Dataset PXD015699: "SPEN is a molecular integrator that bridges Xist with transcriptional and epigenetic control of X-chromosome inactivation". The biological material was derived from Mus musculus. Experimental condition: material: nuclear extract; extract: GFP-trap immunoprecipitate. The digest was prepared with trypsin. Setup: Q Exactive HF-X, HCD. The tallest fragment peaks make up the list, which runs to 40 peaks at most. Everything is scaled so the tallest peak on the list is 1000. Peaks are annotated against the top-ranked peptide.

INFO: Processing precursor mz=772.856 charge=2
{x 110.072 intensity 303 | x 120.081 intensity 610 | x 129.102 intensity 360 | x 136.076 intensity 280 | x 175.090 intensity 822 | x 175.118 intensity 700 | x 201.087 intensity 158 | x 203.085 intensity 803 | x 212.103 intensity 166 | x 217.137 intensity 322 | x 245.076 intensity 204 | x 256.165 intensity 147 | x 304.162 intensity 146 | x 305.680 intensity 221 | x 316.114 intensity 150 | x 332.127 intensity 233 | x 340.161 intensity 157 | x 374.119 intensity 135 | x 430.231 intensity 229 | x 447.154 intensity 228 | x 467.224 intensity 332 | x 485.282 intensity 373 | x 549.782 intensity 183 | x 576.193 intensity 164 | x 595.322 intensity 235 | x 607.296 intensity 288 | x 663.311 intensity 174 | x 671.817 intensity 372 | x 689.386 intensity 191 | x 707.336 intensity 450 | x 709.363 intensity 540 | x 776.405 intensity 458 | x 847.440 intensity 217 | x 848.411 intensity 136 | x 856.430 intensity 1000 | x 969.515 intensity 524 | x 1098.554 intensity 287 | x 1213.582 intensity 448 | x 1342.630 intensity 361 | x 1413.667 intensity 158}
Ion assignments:
- immonium F, 120.081
- immonium Y, 136.076
- a2, 175.090
- y1, 175.118
- internal-AE, 201.087
- b2, 203.085
- internal-ED, 245.076
- y2, 304.162
- internal-AED, 316.114
- b3, 332.127
- internal-EDE, 374.119
- b4, 447.154
- y3, 467.224
- y8²⁺, 549.782
- b5, 576.193
- y4, 595.322
- y9²⁺, 607.296
- y10²⁺, 671.817
- y11²⁺, 707.336
- y5, 709.363
- y6, 856.430
- y7, 969.515
- y8, 1098.554
- y9, 1213.582
- y10, 1342.630
- y11, 1413.667
Candidate: MAEDELFNKYER
Match probability: 99%
Competing matches: n/a
Mods: none; Elemental formula: C67H101N17O23S; Share of listed intensity explained: 74%; Bonds covered: 11 of 11; Protein match: Nuclear pore complex protein Nup107 (Nup107, Q8BH74); Position in protein: 415-426; Order not shown by the fragments: none